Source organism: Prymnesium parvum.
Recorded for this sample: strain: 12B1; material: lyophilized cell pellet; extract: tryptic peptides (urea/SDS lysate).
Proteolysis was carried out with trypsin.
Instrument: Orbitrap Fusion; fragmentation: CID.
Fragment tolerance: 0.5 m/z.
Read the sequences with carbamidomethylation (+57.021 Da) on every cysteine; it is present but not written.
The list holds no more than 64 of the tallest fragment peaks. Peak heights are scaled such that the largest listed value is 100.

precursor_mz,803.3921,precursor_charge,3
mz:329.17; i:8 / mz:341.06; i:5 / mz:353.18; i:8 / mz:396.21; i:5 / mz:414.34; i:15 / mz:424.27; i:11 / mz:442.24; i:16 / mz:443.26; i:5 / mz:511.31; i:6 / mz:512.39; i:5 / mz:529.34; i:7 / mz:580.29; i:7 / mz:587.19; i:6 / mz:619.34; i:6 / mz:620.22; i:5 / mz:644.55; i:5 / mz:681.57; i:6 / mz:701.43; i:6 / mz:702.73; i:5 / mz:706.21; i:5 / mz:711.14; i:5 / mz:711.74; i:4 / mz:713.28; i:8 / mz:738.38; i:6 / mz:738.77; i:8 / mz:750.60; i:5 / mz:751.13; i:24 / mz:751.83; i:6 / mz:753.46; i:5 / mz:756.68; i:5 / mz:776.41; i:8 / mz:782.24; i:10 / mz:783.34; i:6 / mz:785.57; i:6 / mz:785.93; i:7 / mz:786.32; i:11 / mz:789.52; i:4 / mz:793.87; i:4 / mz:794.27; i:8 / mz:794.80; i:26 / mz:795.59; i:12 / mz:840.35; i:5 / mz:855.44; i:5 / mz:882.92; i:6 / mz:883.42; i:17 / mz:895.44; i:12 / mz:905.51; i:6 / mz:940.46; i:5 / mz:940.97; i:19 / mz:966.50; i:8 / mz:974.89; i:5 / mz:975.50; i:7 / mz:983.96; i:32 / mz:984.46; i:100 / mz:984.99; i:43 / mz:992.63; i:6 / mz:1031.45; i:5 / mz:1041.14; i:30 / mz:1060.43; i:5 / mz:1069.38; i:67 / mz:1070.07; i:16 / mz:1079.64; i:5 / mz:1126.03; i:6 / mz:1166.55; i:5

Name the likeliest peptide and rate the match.
ASLGISDSTASAMHLATLTTCATK
Confidence: firm

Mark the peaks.
y5 = 580.29; y7 = 794.27; y8 = 895.44; y9 = 966.50; y10 = 1079.64; y14 2+ = 753.46; y17 2+ = 883.42; y18 2+ = 940.46; y19 2+ = 984.46; y21 2+ = 1069.38; b4 = 329.17; b5 = 442.24; b6 = 529.34; y7-H2O = 776.41; b5-H2O = 424.27; b6-H2O = 511.31; a5 = 414.34; b5 isotope = 443.26

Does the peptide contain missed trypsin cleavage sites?
No missed cleavages.

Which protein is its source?
Uncharacterized protein (AB1Y20_003908, A0AB34J558), residues 313 to 336.

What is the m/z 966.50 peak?
m/z 966.50, ion y9, the last 9 residues (ATLTTCATK), charge 1+.

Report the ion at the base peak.
That's y19 2+ at m/z 984.46, in other words the last 19 residues (SDSTASAMHLATLTTCATK), charge 2+.